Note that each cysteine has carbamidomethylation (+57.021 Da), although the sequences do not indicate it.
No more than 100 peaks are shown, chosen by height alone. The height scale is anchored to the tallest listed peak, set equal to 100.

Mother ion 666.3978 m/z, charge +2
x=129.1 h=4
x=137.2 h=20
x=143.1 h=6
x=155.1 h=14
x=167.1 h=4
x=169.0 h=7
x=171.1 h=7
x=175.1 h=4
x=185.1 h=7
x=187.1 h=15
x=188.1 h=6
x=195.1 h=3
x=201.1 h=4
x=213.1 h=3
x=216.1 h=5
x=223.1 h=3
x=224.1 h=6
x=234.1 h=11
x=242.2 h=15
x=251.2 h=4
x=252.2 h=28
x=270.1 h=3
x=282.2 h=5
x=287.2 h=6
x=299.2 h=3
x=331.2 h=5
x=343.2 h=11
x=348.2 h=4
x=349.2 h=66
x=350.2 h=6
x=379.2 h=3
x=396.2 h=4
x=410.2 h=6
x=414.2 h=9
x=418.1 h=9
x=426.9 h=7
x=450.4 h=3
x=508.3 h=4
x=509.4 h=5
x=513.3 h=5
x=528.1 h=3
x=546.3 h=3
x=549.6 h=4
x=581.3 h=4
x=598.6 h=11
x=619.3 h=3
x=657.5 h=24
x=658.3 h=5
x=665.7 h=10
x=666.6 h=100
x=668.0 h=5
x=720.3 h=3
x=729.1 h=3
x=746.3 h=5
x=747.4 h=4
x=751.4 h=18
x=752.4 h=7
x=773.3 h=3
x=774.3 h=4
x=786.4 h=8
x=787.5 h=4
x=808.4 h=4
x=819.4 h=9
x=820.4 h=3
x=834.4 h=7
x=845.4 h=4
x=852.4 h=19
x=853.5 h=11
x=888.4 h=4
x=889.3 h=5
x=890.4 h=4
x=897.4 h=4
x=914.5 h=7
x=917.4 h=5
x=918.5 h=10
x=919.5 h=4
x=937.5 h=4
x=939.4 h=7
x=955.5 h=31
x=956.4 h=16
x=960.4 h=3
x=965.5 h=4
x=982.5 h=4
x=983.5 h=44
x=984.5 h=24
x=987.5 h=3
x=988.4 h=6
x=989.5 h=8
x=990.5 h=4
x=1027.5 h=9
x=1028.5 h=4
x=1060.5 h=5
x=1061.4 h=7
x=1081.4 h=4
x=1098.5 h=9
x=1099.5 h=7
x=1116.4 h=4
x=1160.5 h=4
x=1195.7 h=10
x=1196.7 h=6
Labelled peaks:
m/z 155.1: y1 +K(+8.01)
m/z 242.2: y2 +S
m/z 343.2: y3 +T
m/z 414.2: y4 +A
m/z 513.3: y5 +V
m/z 786.4: y8 +SSV
m/z 914.5: y9 +Q
m/z 1027.5: y10 +L
m/z 1098.5: y11 +A
m/z 1195.7: y12 +P
m/z 598.6: y12^2
m/z 234.1: b2 +K(+8.01)P
m/z 418.1: b4 +AL
m/z 546.3: b5 +Q
m/z 720.3: b7 +SS
m/z 819.4: b8 +V
m/z 410.2: b8^2
m/z 918.5: b9 +V
m/z 989.5: b10 +A
m/z 137.2: y1-H2O
m/z 224.1: y2-H2O
m/z 396.2: y4-H2O
m/z 897.4: y9-NH3
m/z 216.1: b2-H2O
m/z 287.2: b3-H2O
m/z 657.5: parent-H2O^2
m/z 787.5: y8 13C
m/z 820.4: b8 13C
m/z 919.5: b9 13C
m/z 990.5: b10 13C
m/z 1028.5: y10 13C
m/z 1099.5: y11 13C
m/z 1196.7: y12 13C
Assignment: K(+8.01)PALQSSVVATSK(+8.01) [confident, 99%]
Modified residues: a heavy SILAC label on K1 and a heavy SILAC label on K13
Formula: C45[13C]12H102N12[15N]4O19
Matched intensity: 30%
Protein: Pinin (PNN, Q9H307)
Protein positions: 109-121
Taxon: Homo sapiens

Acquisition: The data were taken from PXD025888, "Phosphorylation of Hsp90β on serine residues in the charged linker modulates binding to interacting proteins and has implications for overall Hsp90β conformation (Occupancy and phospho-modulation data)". Biological source: Homo sapiens. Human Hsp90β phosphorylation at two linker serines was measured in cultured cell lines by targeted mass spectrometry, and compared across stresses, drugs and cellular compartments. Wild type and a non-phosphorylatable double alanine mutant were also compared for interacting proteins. Analysis was carried out on Orbitrap Fusion. Fragment masses are of low resolution, good to about 0.5 m/z.